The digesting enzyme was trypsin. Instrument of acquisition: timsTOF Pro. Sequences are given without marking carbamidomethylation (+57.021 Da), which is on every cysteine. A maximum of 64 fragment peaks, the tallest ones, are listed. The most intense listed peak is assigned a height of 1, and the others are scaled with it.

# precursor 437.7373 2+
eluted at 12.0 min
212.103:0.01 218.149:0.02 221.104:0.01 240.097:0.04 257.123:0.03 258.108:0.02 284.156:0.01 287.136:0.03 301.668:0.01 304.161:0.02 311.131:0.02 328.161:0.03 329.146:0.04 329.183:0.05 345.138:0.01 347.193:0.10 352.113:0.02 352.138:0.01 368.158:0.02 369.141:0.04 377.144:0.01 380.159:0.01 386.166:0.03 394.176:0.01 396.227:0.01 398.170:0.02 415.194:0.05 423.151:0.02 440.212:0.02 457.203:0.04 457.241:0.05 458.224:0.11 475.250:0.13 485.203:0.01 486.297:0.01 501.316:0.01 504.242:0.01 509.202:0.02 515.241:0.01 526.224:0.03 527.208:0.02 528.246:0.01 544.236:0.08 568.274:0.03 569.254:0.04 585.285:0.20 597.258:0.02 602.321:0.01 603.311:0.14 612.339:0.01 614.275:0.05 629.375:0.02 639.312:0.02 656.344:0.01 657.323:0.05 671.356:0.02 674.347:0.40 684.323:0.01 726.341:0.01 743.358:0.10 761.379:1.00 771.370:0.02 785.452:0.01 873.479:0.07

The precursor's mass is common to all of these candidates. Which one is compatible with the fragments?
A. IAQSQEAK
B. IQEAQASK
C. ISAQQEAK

Answer: C, ISAQQEAK.

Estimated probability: 0.99
Labelled peaks:
ion	m/z
y2 +AK	218.149
y3 +E	347.193
y4 +Q	475.250
y5 +Q	603.311
y6 +A	674.347
y7 +S	761.379
b6	657.323
y3-H2O	329.183
y4-H2O	457.241
y4-NH3	458.224
y6-H2O	656.344
b6-H2O	639.312
internal-QE-H2O	240.097
internal-QQ	257.123
internal-QE	258.108
internal-SAQ	287.136
internal-AQQ	328.161
internal-QEA	329.146
internal-QQE-H2O	368.158
internal-QQE	386.166
internal-SAQQ	415.194
internal-AQQE	457.203